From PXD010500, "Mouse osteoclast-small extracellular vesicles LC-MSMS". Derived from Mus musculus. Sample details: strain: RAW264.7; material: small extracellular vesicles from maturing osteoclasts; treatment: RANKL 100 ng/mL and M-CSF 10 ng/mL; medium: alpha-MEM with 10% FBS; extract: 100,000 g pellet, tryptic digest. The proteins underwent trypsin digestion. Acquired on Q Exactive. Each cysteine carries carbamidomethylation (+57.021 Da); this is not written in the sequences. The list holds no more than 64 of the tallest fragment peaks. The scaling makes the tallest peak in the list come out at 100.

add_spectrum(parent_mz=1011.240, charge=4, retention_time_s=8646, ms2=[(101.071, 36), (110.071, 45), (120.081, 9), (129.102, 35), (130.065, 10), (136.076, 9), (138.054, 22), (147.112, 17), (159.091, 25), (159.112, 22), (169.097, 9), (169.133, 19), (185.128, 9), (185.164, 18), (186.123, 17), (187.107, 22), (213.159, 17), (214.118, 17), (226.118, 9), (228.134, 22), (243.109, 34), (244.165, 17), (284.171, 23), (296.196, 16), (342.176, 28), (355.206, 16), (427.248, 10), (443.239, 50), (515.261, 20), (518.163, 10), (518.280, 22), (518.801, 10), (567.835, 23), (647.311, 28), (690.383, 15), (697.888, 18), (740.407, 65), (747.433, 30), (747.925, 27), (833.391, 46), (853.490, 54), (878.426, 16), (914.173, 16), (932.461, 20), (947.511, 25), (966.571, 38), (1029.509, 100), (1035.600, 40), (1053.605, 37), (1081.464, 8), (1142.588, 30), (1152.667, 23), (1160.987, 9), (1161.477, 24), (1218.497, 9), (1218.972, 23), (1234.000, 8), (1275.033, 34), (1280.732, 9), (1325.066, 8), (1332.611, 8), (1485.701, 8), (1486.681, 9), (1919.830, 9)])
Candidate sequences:
  KGAWPSILLSVQNVIDCGNAGSCEGGNDLPVWEYAHK | secure
Chemical formula: C177H269N49O56S2
Calculated monoisotopic mass: 4040.9149 Da
Backbone bonds with an ion: 21 of 36
Source protein: Cathepsin Z (Ctsz, Q9WUU7)
Residues: 112-148
Organism: Mus musculus
Neutral mass: 4040.931 Da
Peak assignments: y8 (1029.509); b7 (740.407); b8 (853.490); b4 (443.239); y6 (833.391); imm. H (110.071); b10-H2O (1035.600); b9 (966.571); b10 (1053.605); imm. Q (101.071); y1-H2O (129.102); int QN (243.109); y23^2+ (1275.033); b14^2+ (747.433); y9 (1142.588); int VQN (342.176); y5 (647.311); imm. W (159.091); b11-H2O^2+ (567.835); y2 (284.171); b11 (1152.667); int VQ (228.134); int SV (187.107); int SV-CO (159.112); y7 (932.461); y8^2+ (515.261); b13^2+ (697.888); int VI-CO (185.164); b2 (186.123); int VI (213.159); int NV (214.118); y1 (147.112); y3 (355.206); b8^2+ (427.248); y21^2+ (1160.987); b12 (1280.732); y22^2+ (1218.497); imm. Y (136.076); b2-NH3 (169.097); b3-H2O^2+ (120.081); y13 (1485.701)